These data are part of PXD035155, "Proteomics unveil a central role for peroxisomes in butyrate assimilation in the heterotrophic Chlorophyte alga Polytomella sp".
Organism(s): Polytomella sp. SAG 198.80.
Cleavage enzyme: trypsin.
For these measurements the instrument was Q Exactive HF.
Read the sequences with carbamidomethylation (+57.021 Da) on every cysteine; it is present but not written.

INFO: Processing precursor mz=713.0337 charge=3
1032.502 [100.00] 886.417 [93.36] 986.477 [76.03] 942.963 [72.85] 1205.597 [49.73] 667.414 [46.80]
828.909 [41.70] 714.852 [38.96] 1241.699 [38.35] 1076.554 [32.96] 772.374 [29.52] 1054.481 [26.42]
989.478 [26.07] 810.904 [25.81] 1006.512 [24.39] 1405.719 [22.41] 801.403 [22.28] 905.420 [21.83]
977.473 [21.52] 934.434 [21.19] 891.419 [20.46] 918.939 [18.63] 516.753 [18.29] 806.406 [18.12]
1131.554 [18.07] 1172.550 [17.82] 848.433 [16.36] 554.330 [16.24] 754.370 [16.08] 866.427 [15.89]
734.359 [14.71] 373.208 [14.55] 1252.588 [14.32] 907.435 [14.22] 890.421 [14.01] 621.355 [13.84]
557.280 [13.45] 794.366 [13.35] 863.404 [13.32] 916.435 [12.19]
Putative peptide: QLISSQDIVVPEACSIEVK plus a sodium ion in place of a proton (+21.982 Da), site not determined
Estimated probability: 40%
Other candidates: another sequence or form - 60%
Peak labels:
516.753  y9++
557.280  y10-H2O++
794.366  b7
806.406  y7
890.421  b8-NH3
907.435  b8
989.478  b9-NH3
1006.512  b9
1032.502  y9
1131.554  y10